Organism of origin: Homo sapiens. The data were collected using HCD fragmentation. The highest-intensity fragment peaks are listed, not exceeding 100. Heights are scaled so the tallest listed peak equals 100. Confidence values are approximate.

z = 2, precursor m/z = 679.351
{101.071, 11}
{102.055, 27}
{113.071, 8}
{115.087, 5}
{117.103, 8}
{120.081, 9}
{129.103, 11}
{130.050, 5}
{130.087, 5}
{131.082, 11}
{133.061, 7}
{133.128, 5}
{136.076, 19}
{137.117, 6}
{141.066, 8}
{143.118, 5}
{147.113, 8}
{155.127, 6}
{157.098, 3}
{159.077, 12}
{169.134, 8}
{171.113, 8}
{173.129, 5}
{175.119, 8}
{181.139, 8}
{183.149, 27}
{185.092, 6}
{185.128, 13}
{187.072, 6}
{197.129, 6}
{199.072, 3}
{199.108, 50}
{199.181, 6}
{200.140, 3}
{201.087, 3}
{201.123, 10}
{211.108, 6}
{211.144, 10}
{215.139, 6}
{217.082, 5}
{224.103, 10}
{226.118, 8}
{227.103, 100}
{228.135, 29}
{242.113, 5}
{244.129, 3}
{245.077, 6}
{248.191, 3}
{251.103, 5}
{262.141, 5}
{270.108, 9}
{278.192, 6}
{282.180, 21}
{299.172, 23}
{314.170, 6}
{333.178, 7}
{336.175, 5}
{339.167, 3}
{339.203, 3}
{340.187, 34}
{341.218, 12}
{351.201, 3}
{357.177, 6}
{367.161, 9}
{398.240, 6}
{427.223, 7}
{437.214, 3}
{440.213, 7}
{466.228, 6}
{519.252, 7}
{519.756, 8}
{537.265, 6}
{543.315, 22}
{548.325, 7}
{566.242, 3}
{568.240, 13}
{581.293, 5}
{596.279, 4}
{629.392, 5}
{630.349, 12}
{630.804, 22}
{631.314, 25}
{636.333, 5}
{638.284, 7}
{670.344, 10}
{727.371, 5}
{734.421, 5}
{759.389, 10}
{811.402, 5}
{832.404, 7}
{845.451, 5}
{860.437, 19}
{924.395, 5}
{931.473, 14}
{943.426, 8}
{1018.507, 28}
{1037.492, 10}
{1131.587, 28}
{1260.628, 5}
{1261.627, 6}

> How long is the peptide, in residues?
Its length is 13 residues.

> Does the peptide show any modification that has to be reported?
No.

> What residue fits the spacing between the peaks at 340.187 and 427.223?
A residue mass of 87.032, that of serine (S), matches the observed gap of 87.036.

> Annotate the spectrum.
y1 +K 147.11
y2 +D 262.14
y3 +A 333.18
y5 +PL 543.32
y6 +S 630.35
y7 +E 759.39
y8 +T 860.44
y9 +A 931.47
y10 +S 1018.51
y11 +L 1131.59
y12 +E 1260.63
b2 +PE 227.10
b3 +L 340.19
b4 +S 427.22
y1-H2O 129.10
y1-NH3 130.09
y2-H2O 244.13
b6-H2O 581.29
a2 199.11
prec-H2O 2+ 670.34
PLA internal 282.18
E immonium 102.06
y12 iso1 1261.63

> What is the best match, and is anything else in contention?
1. PELSATESPLADK, high, 99%

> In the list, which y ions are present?
y1, y2, y3, y5, y6, y7, y8, y9, y10, y11 and y12.

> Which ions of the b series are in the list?
b2, b3 and b4.

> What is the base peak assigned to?
mz=227.103; ion=b2; description=the first 2 residues (PE), charge 1+

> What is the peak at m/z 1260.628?
m/z 1260.628 = y12; the last 12 residues (ELSATESPLADK), charge 1+.